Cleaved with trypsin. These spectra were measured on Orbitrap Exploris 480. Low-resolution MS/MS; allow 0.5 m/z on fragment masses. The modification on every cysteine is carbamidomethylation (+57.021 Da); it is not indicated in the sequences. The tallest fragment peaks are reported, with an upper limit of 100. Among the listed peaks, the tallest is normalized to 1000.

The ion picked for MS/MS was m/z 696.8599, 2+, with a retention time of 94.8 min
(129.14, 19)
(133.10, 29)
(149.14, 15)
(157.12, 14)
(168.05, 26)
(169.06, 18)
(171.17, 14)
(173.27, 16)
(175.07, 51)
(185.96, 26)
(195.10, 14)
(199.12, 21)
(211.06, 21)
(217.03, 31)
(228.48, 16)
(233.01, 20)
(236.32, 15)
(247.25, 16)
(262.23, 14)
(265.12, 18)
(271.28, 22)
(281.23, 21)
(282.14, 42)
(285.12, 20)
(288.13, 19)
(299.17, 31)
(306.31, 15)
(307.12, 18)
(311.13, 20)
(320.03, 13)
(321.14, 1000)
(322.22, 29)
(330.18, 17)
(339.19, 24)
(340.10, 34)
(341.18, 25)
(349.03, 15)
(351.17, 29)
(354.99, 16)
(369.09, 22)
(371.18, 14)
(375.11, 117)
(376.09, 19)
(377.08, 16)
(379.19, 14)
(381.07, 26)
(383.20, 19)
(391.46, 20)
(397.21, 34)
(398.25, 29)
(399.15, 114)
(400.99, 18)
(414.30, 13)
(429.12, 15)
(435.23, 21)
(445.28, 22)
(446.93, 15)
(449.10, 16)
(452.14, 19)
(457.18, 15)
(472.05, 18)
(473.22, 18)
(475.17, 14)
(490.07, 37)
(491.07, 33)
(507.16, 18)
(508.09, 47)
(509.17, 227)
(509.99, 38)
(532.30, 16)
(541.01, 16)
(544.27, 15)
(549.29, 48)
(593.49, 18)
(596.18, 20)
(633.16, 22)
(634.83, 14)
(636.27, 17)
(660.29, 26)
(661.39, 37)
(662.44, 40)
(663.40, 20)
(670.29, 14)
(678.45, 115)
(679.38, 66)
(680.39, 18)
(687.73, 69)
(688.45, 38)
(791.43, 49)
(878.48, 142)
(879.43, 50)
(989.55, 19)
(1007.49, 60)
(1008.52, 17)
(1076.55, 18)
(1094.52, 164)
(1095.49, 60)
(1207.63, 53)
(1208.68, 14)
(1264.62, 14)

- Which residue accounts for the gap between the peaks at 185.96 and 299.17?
  The two peaks differ by 113.21; this matches leucine or isoleucine (L/I), residue mass 113.08.

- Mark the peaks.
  {"b2-H2O+": 168.05, "y1+": 175.07, "b2+": 185.96, "b3-H2O+": 281.23, "b3-NH3+": 282.14, "b3+": 299.17, "b4-NH3+": 369.09, "y3+": 435.23, "y4+": 549.29, "y5+": 662.44, "y5+ 13C": 663.40, "y6+": 791.43, "y7+": 878.48, "y7+ 13C": 879.43, "y8+": 1007.49, "y8+ 13C": 1008.52, "y9+": 1094.52, "y9+ 13C": 1095.49, "y10+": 1207.63, "y10+ 13C": 1208.68}

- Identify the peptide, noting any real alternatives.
  QGLSESEINFLR (0.99)

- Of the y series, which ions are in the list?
  y1, y3, y4, y5, y6, y7, y8, y9 and y10.

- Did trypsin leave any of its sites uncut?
  Zero missed sites.

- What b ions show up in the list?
  b2 and b3.

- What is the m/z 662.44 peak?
  The ion observed at m/z 662.44 is y5+. It represents the last 5 residues (INFLR), charge 1+.